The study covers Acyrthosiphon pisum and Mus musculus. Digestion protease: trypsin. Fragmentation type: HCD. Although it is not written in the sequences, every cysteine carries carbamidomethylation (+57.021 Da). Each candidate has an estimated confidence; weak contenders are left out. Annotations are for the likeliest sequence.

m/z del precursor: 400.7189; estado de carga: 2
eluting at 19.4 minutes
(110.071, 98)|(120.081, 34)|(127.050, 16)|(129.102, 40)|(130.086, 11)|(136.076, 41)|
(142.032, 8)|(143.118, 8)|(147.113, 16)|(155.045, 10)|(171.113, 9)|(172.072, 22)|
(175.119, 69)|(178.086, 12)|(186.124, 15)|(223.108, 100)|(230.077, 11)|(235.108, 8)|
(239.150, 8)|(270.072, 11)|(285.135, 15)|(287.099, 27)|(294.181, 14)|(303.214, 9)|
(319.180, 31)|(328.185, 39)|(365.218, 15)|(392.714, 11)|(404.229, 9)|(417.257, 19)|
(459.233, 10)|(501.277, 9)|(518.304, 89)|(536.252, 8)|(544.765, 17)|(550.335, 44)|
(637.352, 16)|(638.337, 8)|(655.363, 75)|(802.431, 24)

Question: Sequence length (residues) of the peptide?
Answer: It has 7 residues.

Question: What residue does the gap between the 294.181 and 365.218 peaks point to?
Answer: The two peaks differ by 71.037; this matches alanine (A), residue mass 71.037.

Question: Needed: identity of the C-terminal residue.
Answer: K = lysine.

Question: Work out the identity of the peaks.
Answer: imm(F) 120.08; y1-H2O 129.10; y1-NH3 130.09; imm(Y) 136.08; y1 147.11; a2 223.11; y2 294.18; y3 365.22; int. GKAF 404.23; y5 550.34

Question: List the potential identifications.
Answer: SYGKAFK
ID confidence: 95%